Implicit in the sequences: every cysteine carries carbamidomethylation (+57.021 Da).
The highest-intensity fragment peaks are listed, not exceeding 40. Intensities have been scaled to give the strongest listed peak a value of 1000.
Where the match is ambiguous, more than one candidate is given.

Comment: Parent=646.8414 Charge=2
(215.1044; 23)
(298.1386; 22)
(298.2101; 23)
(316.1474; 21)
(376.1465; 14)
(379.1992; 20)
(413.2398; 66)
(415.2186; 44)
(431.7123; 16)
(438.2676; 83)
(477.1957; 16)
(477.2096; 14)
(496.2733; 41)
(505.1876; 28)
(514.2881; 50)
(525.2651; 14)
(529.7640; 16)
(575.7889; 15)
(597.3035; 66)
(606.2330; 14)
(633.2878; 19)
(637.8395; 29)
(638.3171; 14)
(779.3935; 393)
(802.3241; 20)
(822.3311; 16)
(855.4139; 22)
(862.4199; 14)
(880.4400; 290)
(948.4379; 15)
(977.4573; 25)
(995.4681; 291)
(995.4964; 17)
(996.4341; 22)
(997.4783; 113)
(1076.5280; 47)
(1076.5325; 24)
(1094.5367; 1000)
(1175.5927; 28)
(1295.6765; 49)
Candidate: VVVDTPEDYKK
Certainty: confident
Chemical formula: C58H93N13O20; Explained intensity: 83%; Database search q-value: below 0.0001; Protein's organism: Flavobacterium johnsoniae; Stretches of unproven order: P6-D8, Y9-K11
Peaks accounted for: y9 (1094.5367) | y6 (779.3935) | y8 (995.4681) | y7 (880.4400) | y3 (438.2676) | b4 (413.2398) | y10++ (597.3035) | b5 (514.2881) | y9-H2O (1076.5280) | int. VVDT (415.2186) | b5-H2O (496.2733) | precursor-H2O++ (637.8395) | y10-H2O (1175.5927) | y8-H2O (977.4573) | int. VD (215.1044) | b3 (298.2101) | b8 (855.4139) | int. PEDYK (633.2878)

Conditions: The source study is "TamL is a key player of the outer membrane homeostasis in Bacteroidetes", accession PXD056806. The sample was prepared from Flavobacterium johnsoniae. Enzyme used for proteolysis: trypsin. Acquisition was done on timsTOF Pro.